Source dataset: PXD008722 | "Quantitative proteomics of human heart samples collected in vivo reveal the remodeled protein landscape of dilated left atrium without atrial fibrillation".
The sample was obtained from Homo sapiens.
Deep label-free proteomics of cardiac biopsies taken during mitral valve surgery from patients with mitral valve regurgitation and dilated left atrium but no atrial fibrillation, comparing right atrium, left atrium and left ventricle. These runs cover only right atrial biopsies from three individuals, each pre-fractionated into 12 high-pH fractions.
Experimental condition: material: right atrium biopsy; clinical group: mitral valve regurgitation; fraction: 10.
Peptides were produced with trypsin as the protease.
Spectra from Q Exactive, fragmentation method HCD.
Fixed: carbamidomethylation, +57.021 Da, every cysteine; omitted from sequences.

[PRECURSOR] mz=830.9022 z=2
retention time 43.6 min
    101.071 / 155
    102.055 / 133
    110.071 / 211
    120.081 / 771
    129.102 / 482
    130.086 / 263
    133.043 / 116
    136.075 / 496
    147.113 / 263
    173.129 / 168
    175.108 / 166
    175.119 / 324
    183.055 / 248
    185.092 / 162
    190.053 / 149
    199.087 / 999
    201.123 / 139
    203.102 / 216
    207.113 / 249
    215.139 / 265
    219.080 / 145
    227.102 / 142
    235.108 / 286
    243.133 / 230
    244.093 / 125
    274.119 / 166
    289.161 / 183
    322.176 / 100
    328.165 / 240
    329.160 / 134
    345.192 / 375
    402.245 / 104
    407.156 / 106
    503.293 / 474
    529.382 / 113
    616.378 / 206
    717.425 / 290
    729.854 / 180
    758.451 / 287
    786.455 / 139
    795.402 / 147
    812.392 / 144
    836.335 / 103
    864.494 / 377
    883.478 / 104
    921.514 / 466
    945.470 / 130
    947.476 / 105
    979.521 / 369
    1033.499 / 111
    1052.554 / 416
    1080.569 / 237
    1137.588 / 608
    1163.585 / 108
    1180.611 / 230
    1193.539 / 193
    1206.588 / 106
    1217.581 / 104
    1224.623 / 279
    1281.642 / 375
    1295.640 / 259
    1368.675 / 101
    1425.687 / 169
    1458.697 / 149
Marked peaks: 147.113 -> y1 +K; 529.382 -> y4 +LLR; 758.451 -> y6 +ND; 921.514 -> y7 +Y; 1052.554 -> y8 +M; 1180.611 -> y9 +Q; 1295.640 -> y10 +D; 1458.697 -> y11 +Y; 729.854 -> y11^2; 203.102 -> b2 +TT; 129.102 -> y1-H2O; 130.086 -> y1-NH3; 1163.585 -> y9-NH3; 185.092 -> b2-H2O; 175.108 -> a2; 407.156 -> internal YDQ; 101.071 -> immonium Q; 136.075 -> immonium Y
Ranked matches:
  TTYDQMYNDLLRK - 99%
Modified residues: none
Mass error: -1.7 ppm
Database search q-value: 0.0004
Source protein: RNA polymerase II subunit A C-terminal domain phosphatase SSU72 (SSU72, Q9NP77)
Residues: 59-71
Measured neutral mass: 1659.790 Da